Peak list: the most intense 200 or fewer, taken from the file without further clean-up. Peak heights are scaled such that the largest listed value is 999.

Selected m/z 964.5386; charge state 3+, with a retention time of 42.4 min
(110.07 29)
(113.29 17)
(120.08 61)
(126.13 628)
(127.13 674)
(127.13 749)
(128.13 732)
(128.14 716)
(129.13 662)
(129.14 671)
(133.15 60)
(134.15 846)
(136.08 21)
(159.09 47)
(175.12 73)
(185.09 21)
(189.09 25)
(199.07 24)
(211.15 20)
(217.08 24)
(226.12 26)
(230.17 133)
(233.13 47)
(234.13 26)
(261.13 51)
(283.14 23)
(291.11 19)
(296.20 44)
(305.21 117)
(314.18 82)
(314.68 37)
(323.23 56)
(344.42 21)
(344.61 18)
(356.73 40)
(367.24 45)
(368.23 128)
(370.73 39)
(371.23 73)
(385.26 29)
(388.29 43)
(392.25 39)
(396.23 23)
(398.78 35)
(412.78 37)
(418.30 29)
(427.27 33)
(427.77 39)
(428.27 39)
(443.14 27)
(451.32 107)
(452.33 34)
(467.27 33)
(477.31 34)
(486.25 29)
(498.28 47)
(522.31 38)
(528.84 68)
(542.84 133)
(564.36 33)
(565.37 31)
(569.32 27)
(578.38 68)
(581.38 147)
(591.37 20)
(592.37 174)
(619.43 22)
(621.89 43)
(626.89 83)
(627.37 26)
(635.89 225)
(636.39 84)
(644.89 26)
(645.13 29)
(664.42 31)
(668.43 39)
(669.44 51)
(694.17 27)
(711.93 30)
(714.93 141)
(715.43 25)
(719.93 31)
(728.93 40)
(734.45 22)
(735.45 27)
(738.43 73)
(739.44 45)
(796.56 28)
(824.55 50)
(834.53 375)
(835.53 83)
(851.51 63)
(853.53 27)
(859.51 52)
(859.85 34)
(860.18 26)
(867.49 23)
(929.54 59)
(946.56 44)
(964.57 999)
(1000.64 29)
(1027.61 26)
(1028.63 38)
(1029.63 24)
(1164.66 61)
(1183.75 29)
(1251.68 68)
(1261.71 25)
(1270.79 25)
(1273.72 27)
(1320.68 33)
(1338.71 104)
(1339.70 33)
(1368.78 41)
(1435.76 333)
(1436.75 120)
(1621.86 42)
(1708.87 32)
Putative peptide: (tmtpro)-SK(tmtpro)PYVSWPSSGGSEPGVPVPLR
Probability: 0.99
Alternative assignments: none in contention
Modifications: a TMTpro tag on the N-terminus and a TMTpro tag on K2 | Elemental formula: C120[13C]14H209N29[15N]4O37 | Theoretical neutral mass: 2890.5838 Da | Bond coverage: 13 of 21 | Taxon: Mus musculus | Precursor neutral mass: 2890.594 Da | Residues the ladder does not order: P3-Y4, G11-E14, P15-V17, P18-V19, P20-L21
Assignments: 126.13: reporter ion, 127.13: reporter ion, 127.13: reporter ion, 128.13: reporter ion, 128.14: reporter ion, 129.13: reporter ion, 129.14: reporter ion, 133.15: reporter ion, 134.15: reporter ion, 136.08: immonium Y, 159.09: immonium W, 175.12: y1, 185.09: int(PS), 189.09: int(SE-CO), 199.07: int(SE-H2O), 211.15: int(PL), 217.08: int(SE), 233.13: int(PY-CO), 261.13: int(PY), 305.21: tag ion, 368.23: y3-NH3, 385.26: y3, 392.25: b1, 412.78: b2++, 542.84: b4++, 564.36: y5-NH3, 581.38: y5, 592.37: b5++, 626.89: b6-H2O++, 627.37: b6-NH3++, 635.89: b6++, 636.39: b6++ isotope, 719.93: b7-H2O++, 728.93: b7++, 796.56: a2, 824.55: b2, 834.53: y8, 835.53: y8 isotope, 1164.66: y12, 1183.75: b5, 1251.68: y13, 1270.79: b6, 1320.68: y14-H2O, 1338.71: y14, 1435.76: y15, 1621.86: y16, 1708.87: y17

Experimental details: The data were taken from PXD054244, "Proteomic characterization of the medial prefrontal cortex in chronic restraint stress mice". Species sampled: Mus musculus. The protease here was trypsin. The mass spectrometer was Orbitrap Fusion Lumos.